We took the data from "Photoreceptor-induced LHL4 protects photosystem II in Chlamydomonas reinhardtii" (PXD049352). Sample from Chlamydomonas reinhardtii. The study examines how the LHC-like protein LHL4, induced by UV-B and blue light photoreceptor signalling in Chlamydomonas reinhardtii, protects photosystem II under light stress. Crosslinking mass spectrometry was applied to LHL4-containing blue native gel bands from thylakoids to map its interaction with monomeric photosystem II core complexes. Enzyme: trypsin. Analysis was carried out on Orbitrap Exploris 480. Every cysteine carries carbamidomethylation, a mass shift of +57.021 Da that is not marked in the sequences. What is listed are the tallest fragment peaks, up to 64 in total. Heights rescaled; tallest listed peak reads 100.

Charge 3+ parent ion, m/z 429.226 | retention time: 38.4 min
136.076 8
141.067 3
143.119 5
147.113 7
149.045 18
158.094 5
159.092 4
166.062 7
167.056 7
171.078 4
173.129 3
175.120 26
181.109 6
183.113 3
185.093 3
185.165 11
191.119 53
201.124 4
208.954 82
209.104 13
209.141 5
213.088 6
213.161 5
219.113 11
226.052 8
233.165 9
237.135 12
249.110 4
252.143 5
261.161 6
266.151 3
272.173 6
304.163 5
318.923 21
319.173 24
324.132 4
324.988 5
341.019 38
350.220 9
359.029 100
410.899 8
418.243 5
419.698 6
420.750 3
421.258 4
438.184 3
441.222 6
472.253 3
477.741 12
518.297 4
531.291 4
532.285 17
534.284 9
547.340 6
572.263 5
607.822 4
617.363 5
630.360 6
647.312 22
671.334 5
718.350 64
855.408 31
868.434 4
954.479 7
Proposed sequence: AFIVHADNVGSR (0.99)
Mods: none
Formula: C56H88N18O17
Explained intensity: 39%
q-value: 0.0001
From protein: 60S acidic ribosomal protein P0 (CHLRE_12g520500v5, A8J5Z0)
Position in protein: 28-39
Taxon: Chlamydomonas reinhardtii
Neutral mass: 1284.656 Da
Matched peaks: 718.350 -> y7, 191.119 -> a2, 855.408 -> y8, 175.120 -> y1, 319.173 -> y3, 647.312 -> y6, 532.285 -> y5, 477.741 -> y9 2+, 219.113 -> b2, 534.284 -> y10 2+, 350.220 -> internal IVH, 954.479 -> y9, 419.698 -> y8-NH3 2+, 418.243 -> y4, 158.094 -> y1-NH3, 868.434 -> b8, 607.822 -> y11 2+, 324.132 -> internal HAD, 421.258 -> internal IVHA